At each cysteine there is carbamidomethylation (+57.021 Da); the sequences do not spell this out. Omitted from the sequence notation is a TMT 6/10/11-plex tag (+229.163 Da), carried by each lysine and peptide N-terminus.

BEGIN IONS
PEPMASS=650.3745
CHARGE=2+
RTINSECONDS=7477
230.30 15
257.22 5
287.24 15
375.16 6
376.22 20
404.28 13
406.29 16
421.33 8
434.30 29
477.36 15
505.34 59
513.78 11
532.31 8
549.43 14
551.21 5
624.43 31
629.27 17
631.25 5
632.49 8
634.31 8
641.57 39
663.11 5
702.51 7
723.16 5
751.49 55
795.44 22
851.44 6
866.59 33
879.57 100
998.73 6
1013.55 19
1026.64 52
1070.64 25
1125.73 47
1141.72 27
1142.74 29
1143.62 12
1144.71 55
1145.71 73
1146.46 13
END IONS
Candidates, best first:
1) GFAFVQFVR | 99%
Modifications: only the fixed ones | Calculated mass: 1298.7338 Da | Explained intensity: 60% | Bond coverage: 7 of 8 | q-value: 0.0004 | From protein: RRM domain-containing protein (PAPYR_407, A0ABQ8UXG9) | Location: 124-132 | Measured neutral mass: 1298.734 Da
Fragment assignments:
y2-NH3: 257.22
b1: 287.24
y3-NH3: 404.28
a2: 406.29
y3: 421.33
b2: 434.30
a3: 477.36
b3: 505.34
y4-NH3: 532.31
y4: 549.43
b4-H2O: 634.31
parent-H2O²⁺: 641.57
b5: 751.49
y6: 795.44
y7: 866.59
b6: 879.57
a7: 998.73
y8: 1013.55
b7: 1026.64
b8: 1125.73

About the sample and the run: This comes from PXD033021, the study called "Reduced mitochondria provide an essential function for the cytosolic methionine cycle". This sample is of Paratrimastix pyriformis origin. Sample details: material: cells; tmt channels: differential centrifugation subcellular fractions (LOPIT). The protein sample was treated with trypsin for digestion. Setup: Orbitrap Fusion, CID. The fragment scans are low resolution (about ±0.5 m/z).